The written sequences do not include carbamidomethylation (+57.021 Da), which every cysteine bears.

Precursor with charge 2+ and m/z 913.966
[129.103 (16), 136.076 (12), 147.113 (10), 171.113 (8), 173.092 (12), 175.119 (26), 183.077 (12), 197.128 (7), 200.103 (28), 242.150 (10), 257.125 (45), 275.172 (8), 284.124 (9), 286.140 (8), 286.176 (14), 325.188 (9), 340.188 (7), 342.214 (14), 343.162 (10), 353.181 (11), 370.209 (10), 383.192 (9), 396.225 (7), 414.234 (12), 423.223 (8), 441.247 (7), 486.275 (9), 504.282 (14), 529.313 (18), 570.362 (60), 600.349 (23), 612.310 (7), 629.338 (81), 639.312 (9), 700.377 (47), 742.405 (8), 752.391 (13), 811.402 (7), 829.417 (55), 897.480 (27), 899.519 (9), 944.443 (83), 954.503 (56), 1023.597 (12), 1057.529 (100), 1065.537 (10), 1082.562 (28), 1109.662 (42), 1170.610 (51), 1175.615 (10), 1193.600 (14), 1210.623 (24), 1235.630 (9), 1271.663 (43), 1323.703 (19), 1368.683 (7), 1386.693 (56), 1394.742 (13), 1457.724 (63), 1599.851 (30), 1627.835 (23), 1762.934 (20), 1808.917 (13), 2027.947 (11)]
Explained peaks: y1 +R at 175.119, y7 at 629.338, y8 +A at 700.377, y9 +E at 829.417, y10 +D at 944.443, y11 +L at 1057.529, y12 +L at 1170.610, y13 +T at 1271.663, y14 +D at 1386.693, y15 +A at 1457.724, y17 +GL at 1627.835, b2 +AQ at 200.103, b3 +G at 257.125, b4 +L at 370.209, b5 +A at 441.247, y7-NH3 at 612.310, y9-H2O at 811.402, y14-H2O at 1368.683, b2-NH3 at 183.077, b4-NH3 at 353.181, b7-H2O at 639.312, b8-H2O at 752.391, a4 at 342.214, int. GL at 171.113, int. GLA at 242.150
Likeliest peptide: AQGLADTLLDEAPSAGAAR (very high, 99%)
Formula: C76H127N23O29; Theoretical neutral mass: 1825.9170 Da; Measured neutral mass: 1825.917 Da; Residues the ladder does not order: A1-Q2, P13-A18

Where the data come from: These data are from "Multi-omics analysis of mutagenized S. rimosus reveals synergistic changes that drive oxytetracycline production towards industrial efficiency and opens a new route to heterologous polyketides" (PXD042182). Organism: Streptomyces rimosus subsp. rimosus. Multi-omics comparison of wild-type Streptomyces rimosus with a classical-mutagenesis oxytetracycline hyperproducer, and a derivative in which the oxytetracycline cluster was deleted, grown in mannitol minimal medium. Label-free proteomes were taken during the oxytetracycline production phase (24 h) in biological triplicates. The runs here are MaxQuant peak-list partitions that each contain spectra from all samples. Protease: trypsin. The peptides were measured on Q Exactive HF. These are deconvoluted peaks, so an ion of higher charge, the precursor included, can appear at its 1+ m/z.